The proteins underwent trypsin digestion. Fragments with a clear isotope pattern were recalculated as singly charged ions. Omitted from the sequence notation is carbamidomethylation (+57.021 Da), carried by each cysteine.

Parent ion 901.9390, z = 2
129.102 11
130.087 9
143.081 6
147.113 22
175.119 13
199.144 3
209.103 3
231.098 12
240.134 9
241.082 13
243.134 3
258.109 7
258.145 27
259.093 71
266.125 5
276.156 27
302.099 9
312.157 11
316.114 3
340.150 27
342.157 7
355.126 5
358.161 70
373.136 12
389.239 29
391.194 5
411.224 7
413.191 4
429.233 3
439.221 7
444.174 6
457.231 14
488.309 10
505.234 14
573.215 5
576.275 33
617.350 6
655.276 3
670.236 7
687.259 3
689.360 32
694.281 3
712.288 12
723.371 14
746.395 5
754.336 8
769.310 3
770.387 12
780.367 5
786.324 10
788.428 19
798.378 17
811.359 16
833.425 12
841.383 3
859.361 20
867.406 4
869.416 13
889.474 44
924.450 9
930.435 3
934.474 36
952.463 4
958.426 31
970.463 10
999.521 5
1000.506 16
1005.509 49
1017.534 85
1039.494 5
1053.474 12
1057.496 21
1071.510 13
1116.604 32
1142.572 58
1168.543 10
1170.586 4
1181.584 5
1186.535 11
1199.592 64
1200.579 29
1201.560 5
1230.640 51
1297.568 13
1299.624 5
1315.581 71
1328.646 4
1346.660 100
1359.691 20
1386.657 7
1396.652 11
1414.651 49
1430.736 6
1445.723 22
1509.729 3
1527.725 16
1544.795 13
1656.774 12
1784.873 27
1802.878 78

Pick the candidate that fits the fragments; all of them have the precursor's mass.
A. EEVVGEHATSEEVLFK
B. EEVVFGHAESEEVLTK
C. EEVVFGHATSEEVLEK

Answer C: EEVVFGHATSEEVLEK. Matched b and y ions by option: 12 for A, 15 for B and 27 for C.

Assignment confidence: very likely, 90%
Interpreted peaks: y1 = 147.113; y2 = 276.156; y3 = 389.239; y4 = 488.309; y5 = 617.350; y6 = 746.395; y7 = 833.425; y8 = 934.474; y9 = 1005.509; y10 = 1142.572; y11 = 1199.592; y12 = 1346.660; y13 = 1445.723; y13(2+) = 723.371; y14 = 1544.795; b2 = 259.093; b3 = 358.161; b4 = 457.231; b7 = 798.378; b8 = 869.416; b9 = 970.463; b10 = 1057.496; b11 = 1186.535; b12 = 1315.581; b13 = 1414.651; b14 = 1527.725; b15 = 1656.774; y1-18 = 129.102; y1-17 = 130.087; y2-18 = 258.145; y11-18 = 1181.584; y12-18 = 1328.646; b2-18 = 241.082; b3-18 = 340.150; b4-18 = 439.221; b7-18 = 780.367; b10-18 = 1039.494; b12-18 = 1297.568; b14-18 = 1509.729; a2 = 231.098; a4 = 429.233; a7 = 770.387; a13 = 1386.657; precursor = 1802.878; int(VV) = 199.144; int(HA) = 209.103; int(LE) = 243.134; int(GHA) = 266.125; int(FGH) = 342.157; int(FGHA) = 413.191